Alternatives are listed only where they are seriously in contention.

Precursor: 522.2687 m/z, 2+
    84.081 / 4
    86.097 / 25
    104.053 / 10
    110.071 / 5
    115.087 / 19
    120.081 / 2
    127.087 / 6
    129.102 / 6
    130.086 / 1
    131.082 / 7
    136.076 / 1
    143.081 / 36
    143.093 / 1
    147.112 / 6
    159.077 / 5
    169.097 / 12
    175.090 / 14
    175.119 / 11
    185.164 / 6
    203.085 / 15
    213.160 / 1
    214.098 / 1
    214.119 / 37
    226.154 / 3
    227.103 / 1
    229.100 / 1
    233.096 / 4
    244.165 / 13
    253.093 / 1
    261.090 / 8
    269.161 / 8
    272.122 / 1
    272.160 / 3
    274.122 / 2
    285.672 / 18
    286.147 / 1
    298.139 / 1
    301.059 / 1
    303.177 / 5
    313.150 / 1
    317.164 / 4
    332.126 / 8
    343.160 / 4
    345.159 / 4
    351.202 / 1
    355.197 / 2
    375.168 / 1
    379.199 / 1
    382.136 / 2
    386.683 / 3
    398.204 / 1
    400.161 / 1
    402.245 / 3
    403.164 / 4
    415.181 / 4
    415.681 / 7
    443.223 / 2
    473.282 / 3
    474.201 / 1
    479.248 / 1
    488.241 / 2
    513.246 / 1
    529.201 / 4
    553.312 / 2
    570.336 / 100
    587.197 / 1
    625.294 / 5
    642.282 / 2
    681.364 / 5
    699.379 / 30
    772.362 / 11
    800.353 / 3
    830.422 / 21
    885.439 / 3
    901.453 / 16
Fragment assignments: 175.119 y1 +R; 303.177 y2 +Q; 402.245 y3 +V; 473.282 y4 +A; 570.336 y5 +P; 285.672 y5(2+); 699.379 y6 +E; 830.422 y7 +M; 901.453 y8 +A; 143.081 b2 +AA; 214.119 b3 +A; 345.159 b4 +M; 474.201 b5 +E; 286.147 y2-NH3; 553.312 y5-NH3; 681.364 y6-H2O; 115.087 a2; 317.164 a4; 169.097 int(PA); 175.090 int(AM-CO); 203.085 int(AM); 227.103 int(EP); 233.096 int(ME-CO); 261.090 int(ME); 274.122 int(AAM); 298.139 int(EPA); 332.126 int(AME); 403.164 int(AAME); 104.053 imm. M
Best hit: AAAMEPAVQR
Confidence: 99%
Chemical formula: C43H74N14O14S
Monoisotopic mass: 1042.5230 Da
Backbone bonds with an ion: 8 of 9
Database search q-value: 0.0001
Stretches of unproven order: none

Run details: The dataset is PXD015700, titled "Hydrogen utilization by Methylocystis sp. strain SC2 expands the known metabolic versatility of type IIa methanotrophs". Organism(s): Methylocystis hydrogenophila. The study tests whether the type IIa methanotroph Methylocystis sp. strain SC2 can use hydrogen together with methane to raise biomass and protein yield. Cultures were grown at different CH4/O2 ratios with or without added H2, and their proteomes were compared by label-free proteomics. Experimental condition: strain: SC2; material: cells. The peptides result from digestion with trypsin. The peptides were measured on Q Exactive.